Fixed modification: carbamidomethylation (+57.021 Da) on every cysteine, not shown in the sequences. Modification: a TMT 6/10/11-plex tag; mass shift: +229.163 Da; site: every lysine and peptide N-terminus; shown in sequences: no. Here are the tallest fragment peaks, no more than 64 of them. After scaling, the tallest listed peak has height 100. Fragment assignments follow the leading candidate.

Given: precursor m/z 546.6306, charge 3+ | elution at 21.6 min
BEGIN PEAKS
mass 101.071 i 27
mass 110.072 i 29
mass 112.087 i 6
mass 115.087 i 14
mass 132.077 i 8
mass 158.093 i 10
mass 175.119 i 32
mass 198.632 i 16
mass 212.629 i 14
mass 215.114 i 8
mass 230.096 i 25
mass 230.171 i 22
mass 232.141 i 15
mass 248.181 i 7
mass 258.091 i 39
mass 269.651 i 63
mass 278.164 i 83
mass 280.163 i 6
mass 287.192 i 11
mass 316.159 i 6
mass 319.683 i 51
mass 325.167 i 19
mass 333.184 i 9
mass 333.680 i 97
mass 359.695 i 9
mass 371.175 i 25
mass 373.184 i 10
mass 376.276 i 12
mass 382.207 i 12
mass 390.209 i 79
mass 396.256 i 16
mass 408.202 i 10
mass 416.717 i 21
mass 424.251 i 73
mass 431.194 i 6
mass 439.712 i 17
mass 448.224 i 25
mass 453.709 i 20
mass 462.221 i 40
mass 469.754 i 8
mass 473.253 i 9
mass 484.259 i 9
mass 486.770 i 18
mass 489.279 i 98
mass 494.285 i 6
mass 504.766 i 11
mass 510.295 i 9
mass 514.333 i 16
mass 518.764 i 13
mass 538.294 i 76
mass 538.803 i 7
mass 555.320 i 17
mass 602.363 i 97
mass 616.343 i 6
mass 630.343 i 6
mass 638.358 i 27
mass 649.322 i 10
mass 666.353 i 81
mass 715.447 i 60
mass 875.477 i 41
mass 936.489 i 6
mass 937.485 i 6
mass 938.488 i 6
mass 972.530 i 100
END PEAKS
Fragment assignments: y1 at 175.119, y2 at 232.141, y4 at 390.209, y5 at 489.279, y6 at 602.363, y7 at 715.447, y8 at 875.477, y9 at 972.530, y9++ at 486.770, b1 at 287.192, b2 at 424.251, b2++ at 212.629, b3 at 538.294, b3++ at 269.651, b4 at 666.353, b4++ at 333.680, b5++ at 382.207, b6++ at 462.221, b7++ at 518.764, y1-NH3 at 158.093, y2-NH3 at 215.114, y3-NH3 at 316.159, y4-NH3 at 373.184, b4-NH3 at 649.322, b4-NH3++ at 325.167, b6-NH3++ at 453.709, a2 at 396.256, a3 at 510.295, a4 at 638.358, int PC-CO at 230.096, int PC at 258.091, int PCL at 371.175, int PCLL at 484.259, imm Q at 101.071, imm H at 110.072, imm R-NH3 at 112.087, tag ion at 230.171
Matches:
1. GHNQPCLLVGTGR (99%)
Mods: only the fixed ones; Monoisotopic mass: 1636.8670 Da; Mass error: +1.8 ppm; Cleavages seen: 11 of 12; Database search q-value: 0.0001; Organism: Rattus norvegicus; Neutral mass: 1636.870 Da; Residues the ladder does not order: G10-T11

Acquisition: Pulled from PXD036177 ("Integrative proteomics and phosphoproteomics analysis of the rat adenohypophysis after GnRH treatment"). Sample: Rattus norvegicus. The sample: material: adenohypophysis; multiplexed conditions: negative control and GnRH (gonadorelin) treated. For digestion, trypsin was used. Setup: Q Exactive HF, HCD.